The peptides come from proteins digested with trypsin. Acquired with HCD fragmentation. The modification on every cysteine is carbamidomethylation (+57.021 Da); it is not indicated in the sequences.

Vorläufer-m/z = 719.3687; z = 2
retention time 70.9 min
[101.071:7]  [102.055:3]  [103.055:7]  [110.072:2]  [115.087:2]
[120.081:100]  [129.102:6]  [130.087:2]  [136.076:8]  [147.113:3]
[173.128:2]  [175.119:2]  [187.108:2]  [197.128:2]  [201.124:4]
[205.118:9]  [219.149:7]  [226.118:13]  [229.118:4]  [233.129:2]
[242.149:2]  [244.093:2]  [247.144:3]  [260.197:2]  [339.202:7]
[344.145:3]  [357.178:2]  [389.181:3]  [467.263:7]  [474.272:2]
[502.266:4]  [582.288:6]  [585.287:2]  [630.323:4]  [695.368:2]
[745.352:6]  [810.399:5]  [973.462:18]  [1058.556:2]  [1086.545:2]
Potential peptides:
#1 YPQLQDLDIFVS | low, 50%
#2 YPQLQDLDLFVS | low, 50%
These differ only by I and L, which have the same mass.
Neutral mass: 1436.723 Da
Fragment matches, assuming the first: 101.071 is Imm-Q; 120.081 is Imm-F; 136.076 is Imm-Y; 187.108 is y_2-18; 201.124 is int(DL-28); 205.118 is y_2; 219.149 is int(FV-28); 226.118 is int(PQ); 229.118 is int(DL); 233.129 is a_2; 242.149 is int(QL); 244.093 is int(QD); 247.144 is int(FV); 339.202 is int(PQL); 344.145 is int(DLD); 357.178 is int(LQD); 389.181 is b_3; 467.263 is int(PQLQ); 474.272 is a_4; 502.266 is b_4; 582.288 is int(PQLQD); 630.323 is b_5; 695.368 is int(PQLQDL); 745.352 is b_6; 973.462 is b_8; 1058.556 is a_9; 1086.545 is b_9